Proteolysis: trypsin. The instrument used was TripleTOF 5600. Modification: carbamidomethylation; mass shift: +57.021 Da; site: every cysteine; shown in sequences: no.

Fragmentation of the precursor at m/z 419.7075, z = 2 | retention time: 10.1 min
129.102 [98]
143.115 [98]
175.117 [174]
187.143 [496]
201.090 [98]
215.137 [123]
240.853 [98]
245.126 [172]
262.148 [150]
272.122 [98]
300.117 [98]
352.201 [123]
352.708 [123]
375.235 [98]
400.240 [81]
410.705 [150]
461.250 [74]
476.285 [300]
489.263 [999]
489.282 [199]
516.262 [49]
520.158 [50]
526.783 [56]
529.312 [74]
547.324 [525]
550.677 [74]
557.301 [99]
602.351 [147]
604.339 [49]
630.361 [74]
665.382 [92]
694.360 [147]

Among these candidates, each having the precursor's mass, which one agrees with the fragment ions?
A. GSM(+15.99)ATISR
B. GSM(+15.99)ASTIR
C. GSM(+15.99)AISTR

GSM(+15.99)ATISR, listed as A. Count the b and y ions that match: 6 for A, 4 for B and 4 for C.

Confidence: near certain, 99%
Peak labels:
| m/z | ion |
|---|---|
| 175.117 | y1 |
| 262.148 | y2 |
| 375.235 | y3 |
| 476.285 | y4 |
| 547.324 | y5 |
| 694.360 | y6 |
| 245.126 | y2-17 |
| 529.312 | y5-18 |
| 630.361 | y6-64 |
| 410.705 | precursor-18^2 |